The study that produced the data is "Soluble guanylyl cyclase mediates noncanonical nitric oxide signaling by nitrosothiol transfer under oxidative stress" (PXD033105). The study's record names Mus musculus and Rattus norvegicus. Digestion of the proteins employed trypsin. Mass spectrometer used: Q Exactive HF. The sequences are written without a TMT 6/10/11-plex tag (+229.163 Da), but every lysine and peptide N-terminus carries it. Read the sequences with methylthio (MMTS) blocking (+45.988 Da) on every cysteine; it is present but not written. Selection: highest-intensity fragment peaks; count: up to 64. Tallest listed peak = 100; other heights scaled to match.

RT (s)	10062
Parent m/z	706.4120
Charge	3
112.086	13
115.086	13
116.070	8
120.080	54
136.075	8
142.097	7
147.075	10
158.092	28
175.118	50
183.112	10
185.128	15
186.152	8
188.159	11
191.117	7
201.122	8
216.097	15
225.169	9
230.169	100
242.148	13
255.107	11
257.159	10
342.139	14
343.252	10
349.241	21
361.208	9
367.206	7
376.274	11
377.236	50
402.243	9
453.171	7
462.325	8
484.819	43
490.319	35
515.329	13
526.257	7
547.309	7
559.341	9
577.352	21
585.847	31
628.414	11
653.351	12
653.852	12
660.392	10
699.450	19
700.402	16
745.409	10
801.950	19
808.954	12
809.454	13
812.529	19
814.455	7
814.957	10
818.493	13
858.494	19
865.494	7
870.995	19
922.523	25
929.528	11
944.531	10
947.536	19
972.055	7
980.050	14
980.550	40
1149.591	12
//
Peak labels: 112.086 -> immonium R-NH3; 120.080 -> immonium F; 158.092 -> y1-NH3; 175.118 -> y1; 183.112 -> int. LS-H2O; 185.128 -> int. LA; 201.122 -> int. LS; 216.097 -> int. SQ; 230.169 -> tag ion; 242.148 -> int. QI; 257.159 -> y2-NH3; 349.241 -> a1; 377.236 -> b1; 402.243 -> y3; 462.325 -> a2; 484.819 -> y8++; 490.319 -> b2; 515.329 -> y4; 559.341 -> b3-H2O; 577.352 -> b3; 585.847 -> y10++; 628.414 -> y5; 653.351 -> b9++; 653.852 -> b9++ isotope; 699.450 -> y6; 700.402 -> precursor-H2O+++; 745.409 -> b11++; 801.950 -> b12++; 812.529 -> y7; 814.455 -> y14++; 814.957 -> y14++ isotope; 818.493 -> b5; 858.494 -> b13++; 870.995 -> y15++; 922.523 -> b14++; 929.528 -> b6-H2O; 947.536 -> b6; 972.055 -> b15++; 1149.591 -> b8
Shortlist:
#1 FLSQIESDRLALLQVR (0.99)
Modifications: only the fixed ones
Calculated monoisotopic mass: 2116.2207 Da
Precursor error: -3.1 ppm
Matched intensity: 75%
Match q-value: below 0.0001
Stretches of unproven order: Q4-I5, S7-D8